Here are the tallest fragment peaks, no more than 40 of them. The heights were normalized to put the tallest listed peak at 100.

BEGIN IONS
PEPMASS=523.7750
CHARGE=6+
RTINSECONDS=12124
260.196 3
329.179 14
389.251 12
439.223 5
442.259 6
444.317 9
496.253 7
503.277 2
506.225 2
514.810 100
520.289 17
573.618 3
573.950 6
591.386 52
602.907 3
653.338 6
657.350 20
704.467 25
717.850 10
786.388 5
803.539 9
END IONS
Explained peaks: 389.251: y3 | 520.289: y4 | 657.350: y5 | 329.179: y5^2+ | 653.338: y11^2+ | 717.850: y12^2+ | 786.388: y13^2+ | 573.618: y14^3+ | 503.277: b9^2+
First choice: KPALLTHDEVTTLFHEFGHGLHHMLTR (90%)
Modified residues: none
Elemental formula: C142H217N41O38S
Precursor mass error: +1.1 ppm
Intensity explained: 28%
Species: Pseudomonas putida
Neutral mass: 3136.606 Da
Order not shown by the fragments: K1-E9, V10-L13, F17-H22, L25-R27
Likely interfering peptide: QDVIFALLK [z=2] - 260.196: y2 | 444.317: y4 | 591.386: y5 | 704.467: y6 | 803.539: y7

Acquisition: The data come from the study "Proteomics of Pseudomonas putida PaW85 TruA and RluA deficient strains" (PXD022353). Organism(s): Pseudomonas putida KT2440. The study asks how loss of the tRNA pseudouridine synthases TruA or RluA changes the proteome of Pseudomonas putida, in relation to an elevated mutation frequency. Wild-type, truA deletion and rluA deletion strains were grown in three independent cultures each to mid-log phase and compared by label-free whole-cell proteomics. Experimental condition: strain: PaW85 (KT2440 isogenic); material: whole cells; genotype: wild type; medium: M9 glucose + casamino acids; time: mid-log phase. The enzyme used for digestion was trypsin. Instrument: LTQ Orbitrap XL.